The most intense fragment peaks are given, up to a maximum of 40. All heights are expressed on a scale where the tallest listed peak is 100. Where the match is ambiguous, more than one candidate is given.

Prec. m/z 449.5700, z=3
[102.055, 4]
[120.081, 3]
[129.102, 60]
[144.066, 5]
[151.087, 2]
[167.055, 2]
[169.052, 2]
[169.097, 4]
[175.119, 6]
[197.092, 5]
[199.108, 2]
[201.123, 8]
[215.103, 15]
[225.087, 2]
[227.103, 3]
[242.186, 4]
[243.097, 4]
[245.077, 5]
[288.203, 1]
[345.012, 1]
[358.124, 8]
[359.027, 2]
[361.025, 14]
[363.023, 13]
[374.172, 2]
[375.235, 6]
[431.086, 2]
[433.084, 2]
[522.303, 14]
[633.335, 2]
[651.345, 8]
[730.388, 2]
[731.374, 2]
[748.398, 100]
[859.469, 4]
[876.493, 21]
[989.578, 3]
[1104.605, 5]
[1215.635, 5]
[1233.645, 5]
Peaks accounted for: 175.119 is y1 +R, 288.203 is y2 +I, 375.235 is y3 +S, 522.303 is y4 +F, 651.345 is y5 +E, 748.398 is y6 +P, 876.493 is y7 +K, 989.578 is y8 +I, 1104.605 is y9 +D, 1233.645 is y10 +E, 243.097 is b2 +[+42.0106]-AE, 358.124 is b3 +D, 633.335 is y5-H2O, 730.388 is y6-H2O, 731.374 is y6-NH3, 859.469 is y7-NH3, 1215.635 is y10-H2O, 225.087 is b2-H2O, 215.103 is a2, 199.108 is int PE-CO, 201.123 is int SI, 227.103 is int PE, 242.186 is int IK, 245.077 is int ED, 374.172 is int PEF, 102.055 is imm E, 120.081 is imm F
Call: [+42.0106]-AEDIKPEFSIR
Estimated probability: 85%
Modified residues: acetylation on the N-terminus
Formula: C60H95N15O20
Theoretical neutral mass: 1345.6878 Da
Matched intensity: 68%
Backbone bonds with an ion: 10 of 10
Source protein: YNCE-like beta-propeller domain-containing protein (NCAV_0415, A0A2K5APS5)
Location: 442-452
Observed mass: 1345.688 Da
Residues whose order the peaks leave open: none

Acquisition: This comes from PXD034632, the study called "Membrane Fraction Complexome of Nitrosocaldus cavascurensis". The origin of the sample is Candidatus Nitrosocaldus cavascurensis. Sample details: material: cell membrane fraction; medium: freshwater medium with 1 mM ammonium chloride and 1 mM pyruvate; setting: bioreactor batch culture at 68 °C, pH 7.0; extract: n-dodecyl-beta-D-maltoside solubilized membrane proteins, blue-native PAGE gel bands. For digestion, trypsin was used. Run on Q Exactive HF. Fragment m/z values are singly charged equivalents where a charge could be assigned, and as recorded otherwise.